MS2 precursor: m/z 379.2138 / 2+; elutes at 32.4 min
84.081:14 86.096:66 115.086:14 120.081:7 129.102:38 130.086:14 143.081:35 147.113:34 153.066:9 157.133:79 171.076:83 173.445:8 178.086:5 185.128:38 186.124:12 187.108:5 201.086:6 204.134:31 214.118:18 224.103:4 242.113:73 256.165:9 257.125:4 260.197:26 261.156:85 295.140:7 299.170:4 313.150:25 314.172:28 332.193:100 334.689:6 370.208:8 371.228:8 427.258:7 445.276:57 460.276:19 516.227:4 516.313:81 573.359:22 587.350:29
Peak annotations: imm. K-NH3 at 84.08, imm. L/I at 86.10, y_1-H2O at 129.10, y_1-NH3 at 130.09, a_2 at 143.08, y_1 at 147.11, b_2-H2O at 153.07, int AL-CO at 157.13, b_2 at 171.08, int AL at 185.13, y_2-H2O at 186.12, y_2-NH3 at 187.11, y_2 at 204.13, a_3 at 214.12, b_3-H2O at 224.10, b_3 at 242.11, int AAL at 256.17, y_3 at 261.16, b_4-H2O at 295.14, int LAGG at 299.17, b_4 at 313.15, y_4 at 332.19, parent-H2O²⁺ at 370.21, y_5 at 445.28, y_6 at 516.31, y_7 at 587.35
Call: (+27.99)-AAAALAGGK [0.85]
Chemical formula: C32H56N10O11; Explained intensity: 85%; Bond coverage: 7 of 8; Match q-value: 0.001; Observed mass: 756.413 Da; Order not fixed by the main ion series: A1-A2

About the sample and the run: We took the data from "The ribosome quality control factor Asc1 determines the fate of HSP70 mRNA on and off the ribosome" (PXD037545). The biological material was derived from Saccharomyces cerevisiae. Recorded for this sample: strain: BY4741; material: cell lysate; genotype: Asc1-3xFLAG tagged; treatment: heat shock 42°C; time: 1 h; medium: YPD; extract: anti-FLAG immunoprecipitation. Proteins were cut into peptides with trypsin. The mass spectrometer used for acquisition was Orbitrap Fusion.